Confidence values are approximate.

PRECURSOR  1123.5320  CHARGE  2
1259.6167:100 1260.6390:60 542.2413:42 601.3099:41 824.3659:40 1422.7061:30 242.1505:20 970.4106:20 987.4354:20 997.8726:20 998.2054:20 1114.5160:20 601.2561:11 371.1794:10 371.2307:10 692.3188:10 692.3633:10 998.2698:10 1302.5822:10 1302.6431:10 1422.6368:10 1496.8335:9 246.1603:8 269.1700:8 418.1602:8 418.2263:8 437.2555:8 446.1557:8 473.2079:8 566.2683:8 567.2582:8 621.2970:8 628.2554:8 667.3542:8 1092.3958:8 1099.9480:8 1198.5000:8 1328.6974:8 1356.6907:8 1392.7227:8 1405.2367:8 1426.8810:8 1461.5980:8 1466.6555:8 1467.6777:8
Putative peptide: C(cam)PLGNPANYPFATIEPEEAR 0.90
Modified residues: carbamidomethylation on C1
Molecular formula: C99H148N26O32S
Explained intensity: 43%
Backbone bonds with an ion: 6 of 19
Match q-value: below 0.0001
Measured neutral mass: 2245.049 Da
Residues the ladder does not order: C1-L3, G4-N5, P6-N8, P10-A12, T13-E18, A19-R20
Assignments:
1259.6167:100(y11) 1260.6390:60(?) 542.2413:42(b5) 601.3099:41(?) 824.3659:40(b8) 1422.7061:30(y12) 242.1505:20(?) 970.4106:20(b9-NH3) 987.4354:20(b9) 997.8726:20(?) 998.2054:20(?) 1114.5160:20(prec-H2O++) 601.2561:11(?) 371.1794:10(b3) 371.2307:10(?) 692.3188:10(b7-H2O) 692.3633:10(?) 998.2698:10(?) 1302.5822:10(b12) 1302.6431:10(?) 1422.6368:10(?) 1496.8335:9(?) 246.1603:8(y2) 269.1700:8(?) 418.1602:8(?) 418.2263:8(?) 437.2555:8(?) 446.1557:8(?) 473.2079:8(?) 566.2683:8(?) 567.2582:8(?) 621.2970:8(?) 628.2554:8(?) 667.3542:8(?) 1092.3958:8(?) 1099.9480:8(?) 1198.5000:8(?) 1328.6974:8(?) 1356.6907:8(?) 1392.7227:8(?) 1405.2367:8(?) 1426.8810:8(?) 1461.5980:8(?) 1466.6555:8(?) 1467.6777:8(?)

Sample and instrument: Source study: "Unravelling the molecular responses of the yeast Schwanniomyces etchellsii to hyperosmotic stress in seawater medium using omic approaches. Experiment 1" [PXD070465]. Sample details: organism: Schwanniomyces etchellsii; strain: CECT 11406; material: yeast cells. Proteins were proteolysed with trypsin. Instrument = TripleTOF 6600+.